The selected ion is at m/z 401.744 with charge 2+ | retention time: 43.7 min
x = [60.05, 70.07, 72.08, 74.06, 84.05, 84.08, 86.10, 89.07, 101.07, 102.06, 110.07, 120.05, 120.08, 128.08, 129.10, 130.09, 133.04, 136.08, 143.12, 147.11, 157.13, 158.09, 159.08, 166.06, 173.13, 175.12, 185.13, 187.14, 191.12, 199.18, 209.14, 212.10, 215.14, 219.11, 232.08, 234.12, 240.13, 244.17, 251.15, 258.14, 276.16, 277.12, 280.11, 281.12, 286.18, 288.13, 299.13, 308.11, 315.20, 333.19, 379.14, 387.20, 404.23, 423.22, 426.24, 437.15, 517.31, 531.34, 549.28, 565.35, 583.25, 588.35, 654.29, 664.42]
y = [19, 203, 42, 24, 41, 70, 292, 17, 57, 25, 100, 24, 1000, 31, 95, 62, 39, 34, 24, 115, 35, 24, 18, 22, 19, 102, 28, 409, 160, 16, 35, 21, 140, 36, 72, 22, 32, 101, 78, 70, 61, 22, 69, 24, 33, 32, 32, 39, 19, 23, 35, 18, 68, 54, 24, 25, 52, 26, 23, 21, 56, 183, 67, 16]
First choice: TLALAGTR
Assignment confidence: 0.98
PTMs: none
Backbone bonds with an ion: 5 of 7
What each peak is: a2 187.14, immonium L/I 86.10, y6 588.35, b2 215.14, y1 175.12, y4 404.23, y5 517.31, b3 286.18, a1 74.06, y1-NH3 158.09, y3 333.19, y4-NH3 387.20

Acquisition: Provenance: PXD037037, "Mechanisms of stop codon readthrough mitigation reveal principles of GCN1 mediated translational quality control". Species listed for the study: Caenorhabditis elegans and Homo sapiens. Protease: trypsin. The peptide ions were fragmented by HCD; the mass spectrometer was Q Exactive HF.